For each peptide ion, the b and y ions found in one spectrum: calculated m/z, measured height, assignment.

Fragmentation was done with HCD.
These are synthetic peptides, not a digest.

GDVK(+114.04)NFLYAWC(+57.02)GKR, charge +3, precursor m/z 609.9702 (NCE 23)
{173.056, 59} = b2
{175.119, 59} = y1
{260.637, 24} = y4++
{272.124, 106} = b3
{353.676, 118} = y5++
{360.235, 82} = y3
{389.195, 200} = y6++
{444.732, 35} = b7++
{470.727, 223} = y7++
{514.262, 235} = b4
{520.266, 176} = y4
{526.264, 59} = b8++
{527.269, 118} = y8++
{561.783, 35} = b9++
{600.803, 188} = y9++
{657.824, 1000} = y10++
{706.345, 318} = y5
{775.373, 153} = b6
{777.382, 306} = y6
{778.893, 929} = y11++
{828.427, 235} = y12++
{888.457, 165} = b7
{940.446, 294} = y7
{1051.521, 82} = b8
{1053.530, 47} = y8
{1122.558, 94} = b9

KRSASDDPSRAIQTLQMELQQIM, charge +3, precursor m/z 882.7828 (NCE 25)
{150.058, 235} = y1
{263.142, 294} = y2
{391.201, 176} = y3
{632.344, 59} = y5
{642.836, 118} = b12++
{706.866, 118} = b13++
{757.390, 118} = b14++
{760.358, 176} = b7
{813.932, 294} = b15++
{877.961, 470} = b16++
{943.481, 412} = b17++
{943.995, 235} = y16++
{1008.002, 1000} = b18++
{1059.022, 59} = y18++
{1064.544, 529} = b19++
{1128.574, 647} = b20++
{1192.603, 588} = b21++

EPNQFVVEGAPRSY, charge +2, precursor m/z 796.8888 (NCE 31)
{227.103, 20} = b2
{469.204, 50} = b4
{489.256, 20} = y9++
{522.267, 450} = y4
{593.304, 110} = y5
{616.273, 50} = b5
{650.326, 680} = y6
{715.341, 50} = b6
{732.367, 30} = y13++
{779.368, 680} = y7
{814.409, 30} = b7
{878.437, 1000} = y8
{977.505, 690} = y9
{1124.573, 380} = y10
{1252.632, 90} = y11
{1366.675, 70} = y12

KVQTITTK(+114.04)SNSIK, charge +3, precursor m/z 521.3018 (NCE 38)
{147.113, 510} = y1
{228.171, 70} = b2
{260.197, 150} = y2
{347.229, 110} = y3
{356.229, 130} = b3
{395.725, 30} = y6++
{446.248, 60} = y7++
{457.277, 380} = b4
{461.272, 220} = y4
{496.772, 50} = y8++
{548.304, 1000} = y5
{570.361, 260} = b5
{671.409, 90} = b6
{772.456, 100} = b7
{790.442, 320} = y6
{891.489, 260} = y7
{992.537, 250} = y8